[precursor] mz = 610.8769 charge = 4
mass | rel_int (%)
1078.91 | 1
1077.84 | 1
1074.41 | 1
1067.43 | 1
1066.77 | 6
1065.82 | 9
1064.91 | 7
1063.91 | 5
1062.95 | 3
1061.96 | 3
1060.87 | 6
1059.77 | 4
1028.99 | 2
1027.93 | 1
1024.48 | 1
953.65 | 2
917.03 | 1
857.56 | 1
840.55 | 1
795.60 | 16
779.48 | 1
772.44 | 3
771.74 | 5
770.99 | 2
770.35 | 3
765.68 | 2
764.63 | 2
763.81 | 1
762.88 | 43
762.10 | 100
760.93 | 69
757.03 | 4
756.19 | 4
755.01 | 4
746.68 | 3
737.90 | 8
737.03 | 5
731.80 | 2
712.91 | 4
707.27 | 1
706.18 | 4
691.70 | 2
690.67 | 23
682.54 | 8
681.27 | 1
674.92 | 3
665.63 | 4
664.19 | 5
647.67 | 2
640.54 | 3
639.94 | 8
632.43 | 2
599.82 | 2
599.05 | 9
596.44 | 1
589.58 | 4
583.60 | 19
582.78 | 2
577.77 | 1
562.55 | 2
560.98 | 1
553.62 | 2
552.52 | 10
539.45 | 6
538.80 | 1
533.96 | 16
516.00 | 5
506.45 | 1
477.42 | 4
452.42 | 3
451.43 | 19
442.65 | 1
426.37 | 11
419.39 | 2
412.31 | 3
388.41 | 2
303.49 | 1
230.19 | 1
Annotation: y(1) (451.43) | y(3)(2+) (516.00) | y(4)(2+) (589.58) | y(5)(2+) (682.54) | y(7)(2+) (795.60) | b(2)(2+) (426.37) | b(4)(2+) (539.45) | b(6)(2+) (706.18) | y(6)-H2O(2+) (737.90) | y(1) isotope (452.42)
ID: (tmtpro)-NK(tmtpro)PEWFFK(tmtpro)K(tmtpro)
Confidence: confident, 99%
Error: +0.0 ppm; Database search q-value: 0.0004; Protein match: Glutathione S-transferase omega-1 (GSTO1, P78417); Position in protein: 58-66; Taxon: Homo sapiens; Residues whose order the peaks leave open: N1-K2, P3-E4, F7-K8

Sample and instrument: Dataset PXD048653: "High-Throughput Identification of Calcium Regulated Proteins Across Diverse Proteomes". Taxon: Homo sapiens. The proteins had been digested by trypsin. Mass spectrometer Orbitrap Eclipse, fragmentation CID. Fragments were measured at unit resolution, so match them within 0.5 m/z.